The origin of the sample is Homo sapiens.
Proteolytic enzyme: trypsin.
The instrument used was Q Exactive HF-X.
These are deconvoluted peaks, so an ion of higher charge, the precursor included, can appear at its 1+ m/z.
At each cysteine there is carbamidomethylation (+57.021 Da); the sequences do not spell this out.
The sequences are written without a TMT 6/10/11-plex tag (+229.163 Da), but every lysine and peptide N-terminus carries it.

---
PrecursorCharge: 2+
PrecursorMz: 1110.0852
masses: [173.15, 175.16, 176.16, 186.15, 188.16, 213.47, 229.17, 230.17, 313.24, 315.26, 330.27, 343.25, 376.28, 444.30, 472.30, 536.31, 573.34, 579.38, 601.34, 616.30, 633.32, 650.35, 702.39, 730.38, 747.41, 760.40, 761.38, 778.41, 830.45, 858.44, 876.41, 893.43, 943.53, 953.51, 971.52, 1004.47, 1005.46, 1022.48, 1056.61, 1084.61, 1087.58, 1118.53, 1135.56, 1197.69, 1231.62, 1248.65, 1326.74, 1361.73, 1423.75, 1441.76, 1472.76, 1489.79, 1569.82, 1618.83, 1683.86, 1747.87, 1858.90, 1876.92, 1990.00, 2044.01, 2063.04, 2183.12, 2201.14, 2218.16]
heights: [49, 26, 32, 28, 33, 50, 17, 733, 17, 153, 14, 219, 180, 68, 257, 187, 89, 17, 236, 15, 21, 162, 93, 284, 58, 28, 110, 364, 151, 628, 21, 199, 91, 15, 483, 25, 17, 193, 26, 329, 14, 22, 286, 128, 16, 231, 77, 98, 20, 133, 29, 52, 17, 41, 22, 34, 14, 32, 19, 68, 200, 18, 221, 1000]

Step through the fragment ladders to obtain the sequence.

Neutral precursor mass: 2218.156 Da, from m/z 1110.0852 at charge 2+.

The y ladder begins at 19.018 (water plus a proton) and is read from the C-terminus:
y1 376.28: +357.26 = K(+229.16)
y2 536.31: +160.03 = C(+57.02)
y3 650.35: +114.04 = N
y4 778.41: +128.06 = Q
y5 893.43: +115.02 = D
y6 1022.48: +129.05 = E
y7 1135.56: +113.08 = L/I
y8 1248.65: +113.09 = L/I
y9 1361.73: +113.08 = L/I
y10 1489.79: +128.06 = Q
y11 1618.83: +129.04 = E
y12 1747.87: +129.04 = E
y13 1876.92: +129.05 = E
Spacing between the final y ion and MH+: 342.24 = L/I with the terminal +229.16

b-ion series, N-terminus onward, starting at 1.007 (a proton):
b1 343.25: +342.24 = L/I with the terminal +229.16
b2 472.30: +129.05 = E
b3 601.34: +129.04 = E
b4 730.38: +129.04 = E
b5 858.44: +128.06 = Q
b6 971.52: +113.08 = L/I
b7 1084.61: +113.09 = L/I
b8 1197.69: +113.08 = L/I
b9 1326.74: +129.05 = E
b10 1441.76: +115.02 = D
b11 1569.82: +128.06 = Q
b12 1683.86: +114.04 = N
From the final b ion to the whole peptide (MH+ minus water): 517.29 = a gap consistent with C(+57.02) + K(+229.16)

With a calculated mass of 2218.156 Da, LEEEQIILEDQNCK is the matched peptide. Telling L from I takes more than these masses.

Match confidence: almost certain, 99%
Peak identities: 230.17 tag ion; 315.26 a1; 343.25 b1; 376.28 y1; 444.30 a2; 472.30 b2; 536.31 y2; 573.34 a3; 601.34 b3; 633.32 y3-NH3; 650.35 y3; 702.39 a4; 730.38 b4; 760.40 y4-H2O; 761.38 y4-NH3; 778.41 y4; 830.45 a5; 858.44 b5; 876.41 y5-NH3; 893.43 y5; 943.53 a6; 953.51 b6-H2O; 971.52 b6; 1004.47 y6-H2O; 1005.46 y6-NH3; 1022.48 y6; 1056.61 a7; 1084.61 b7; 1118.53 y7-NH3; 1135.56 y7; 1197.69 b8; 1231.62 y8-NH3; 1248.65 y8; 1326.74 b9; 1361.73 y9; 1423.75 b10-H2O; 1441.76 b10; 1472.76 y10-NH3; 1489.79 y10; 1569.82 b11; 1618.83 y11; 1683.86 b12; 1747.87 y12; 1858.90 y13-H2O; 1876.92 y13